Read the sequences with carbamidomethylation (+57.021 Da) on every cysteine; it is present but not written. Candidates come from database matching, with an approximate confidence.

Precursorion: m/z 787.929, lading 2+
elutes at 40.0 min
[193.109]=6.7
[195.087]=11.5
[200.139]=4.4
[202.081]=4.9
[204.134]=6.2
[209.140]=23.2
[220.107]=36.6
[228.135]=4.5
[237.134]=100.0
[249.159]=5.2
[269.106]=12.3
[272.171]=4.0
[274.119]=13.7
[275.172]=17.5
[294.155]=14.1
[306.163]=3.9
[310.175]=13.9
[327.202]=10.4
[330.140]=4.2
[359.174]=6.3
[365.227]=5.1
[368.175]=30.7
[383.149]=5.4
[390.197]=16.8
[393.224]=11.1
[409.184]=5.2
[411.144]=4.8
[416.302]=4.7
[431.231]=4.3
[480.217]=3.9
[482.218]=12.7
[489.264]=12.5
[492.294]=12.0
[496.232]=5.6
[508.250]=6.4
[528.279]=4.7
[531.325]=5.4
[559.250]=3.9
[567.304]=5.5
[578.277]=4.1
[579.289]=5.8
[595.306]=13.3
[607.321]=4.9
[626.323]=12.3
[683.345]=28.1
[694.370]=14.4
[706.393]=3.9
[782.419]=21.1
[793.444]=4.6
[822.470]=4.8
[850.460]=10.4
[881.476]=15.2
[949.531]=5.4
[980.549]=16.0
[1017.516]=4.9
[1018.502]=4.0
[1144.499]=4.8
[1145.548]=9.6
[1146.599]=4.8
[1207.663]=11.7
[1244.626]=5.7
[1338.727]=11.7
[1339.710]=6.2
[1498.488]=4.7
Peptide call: VHMNLVVVGHVDAGK - 99%
Molecular formula: C69H115N21O19S | Theoretical neutral mass: 1573.8399 Da | Bond coverage: 12 of 14 | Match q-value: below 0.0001 | Neutral mass: 1573.843 Da | Order taken from the database: V1-H2, G14-K15
Explained peaks:
mz,ion
195.087,int. GH
200.139,int. NL-CO
204.134,y2
209.140,a2
228.135,int. NL
237.134,b2
269.106,int. HM
275.172,y3
294.155,int. VGH
327.202,int. NLV
359.174,int. MNL
368.175,b3
383.149,int. HMN
390.197,y4
393.224,int. VVGH
409.184,int. GHVD
482.218,b4
489.264,y5
496.232,int. HMNL
567.304,a5
578.277,b5-NH3
595.306,b5
626.323,y6
683.345,y7
694.370,b6
782.419,y8
793.444,b7
881.476,y9
949.531,b9
980.549,y10
1207.663,y12
1338.727,y13

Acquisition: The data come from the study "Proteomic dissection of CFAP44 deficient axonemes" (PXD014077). Source species: Leishmania mexicana MHOM/GT/2001/U1103. Enzyme used for proteolysis: trypsin. Fragmentation was carried out by HCD, with Q Exactive as the instrument.